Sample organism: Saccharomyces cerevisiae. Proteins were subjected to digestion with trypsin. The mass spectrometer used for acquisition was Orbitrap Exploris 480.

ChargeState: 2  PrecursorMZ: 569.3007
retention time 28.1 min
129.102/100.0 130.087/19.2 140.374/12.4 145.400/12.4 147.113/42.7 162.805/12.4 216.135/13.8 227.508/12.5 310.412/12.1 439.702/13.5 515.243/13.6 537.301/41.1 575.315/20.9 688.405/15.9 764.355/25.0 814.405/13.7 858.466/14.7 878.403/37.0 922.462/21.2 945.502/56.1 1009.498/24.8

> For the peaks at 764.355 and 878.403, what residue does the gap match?
The step is 114.048; asparagine (N) has residue mass 114.043 and matches it.

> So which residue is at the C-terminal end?
Residue: lysine (K).

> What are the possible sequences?
KSSM[Oxidation]LSNNIK (almost certain, 99%)

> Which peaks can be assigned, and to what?
  147.11 y1
  575.32 y5
  688.41 y6
  922.46 y8
  1009.50 y9
  216.14 b2
  764.36 b7
  878.40 b8
  439.70 b8++
  129.10 y1-H2O
  130.09 y1-NH3
  858.47 y8-CH4SO
  945.50 y9-CH4SO
  814.41 b8-CH4SO
  537.30 parent-CH4SO++

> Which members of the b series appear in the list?
b2, b7 and b8.